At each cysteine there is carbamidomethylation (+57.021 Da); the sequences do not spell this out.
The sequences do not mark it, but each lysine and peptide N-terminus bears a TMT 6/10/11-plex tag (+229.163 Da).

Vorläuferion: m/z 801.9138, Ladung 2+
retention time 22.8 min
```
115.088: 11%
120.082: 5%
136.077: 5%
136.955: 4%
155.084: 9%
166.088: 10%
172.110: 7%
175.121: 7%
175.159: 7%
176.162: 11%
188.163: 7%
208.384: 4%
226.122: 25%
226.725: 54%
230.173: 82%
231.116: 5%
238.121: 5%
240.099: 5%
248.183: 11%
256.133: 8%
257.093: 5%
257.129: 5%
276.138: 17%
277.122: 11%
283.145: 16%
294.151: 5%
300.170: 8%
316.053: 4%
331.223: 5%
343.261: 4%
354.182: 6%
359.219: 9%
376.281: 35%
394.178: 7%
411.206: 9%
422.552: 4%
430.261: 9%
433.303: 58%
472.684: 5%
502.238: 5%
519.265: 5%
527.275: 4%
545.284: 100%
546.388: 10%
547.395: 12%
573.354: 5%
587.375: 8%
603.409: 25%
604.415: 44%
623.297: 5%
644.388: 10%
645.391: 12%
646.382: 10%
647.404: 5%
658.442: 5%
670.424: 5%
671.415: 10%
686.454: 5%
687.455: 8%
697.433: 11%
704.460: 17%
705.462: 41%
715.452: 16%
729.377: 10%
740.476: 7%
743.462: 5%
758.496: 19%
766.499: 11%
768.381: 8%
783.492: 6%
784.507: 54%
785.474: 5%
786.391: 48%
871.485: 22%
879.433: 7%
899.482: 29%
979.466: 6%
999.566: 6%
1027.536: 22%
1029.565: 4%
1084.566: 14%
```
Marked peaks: 166.088 y1 +F, 294.151 y2 +Q, 519.265 y4 +PQ, 359.219 b1 +E, 430.261 b2 +A, 545.284 b3 +D, 729.377 b5 +PS, 786.391 b6 +G, 899.482 b7 +I, 1027.536 b8 +Q, 1084.566 b9 +G, 276.138 y2-18, 277.122 y2-17, 502.238 y4-17, 527.275 b3-18, 768.381 b6-18, 331.223 a1, 871.485 a7, 283.145 int QGP, 354.182 int PQQ, 411.206 int QGPQ, 120.082 F immonium, 230.173 intact tag
Suggested sequence: EADPSGIQGPQQF - 0.99
Mass error: +15.1 ppm | Share of listed intensity explained: 39% | Precursor neutral mass: 1601.813 Da | Order not shown by the fragments: P4-S5, P10-Q11

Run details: The biological source of the sample is Arabidopsis thaliana. Sample conditions: material: whole seedlings. For digestion, trypsin was used. The instrument was Q Exactive, and the fragmentation method was HCD.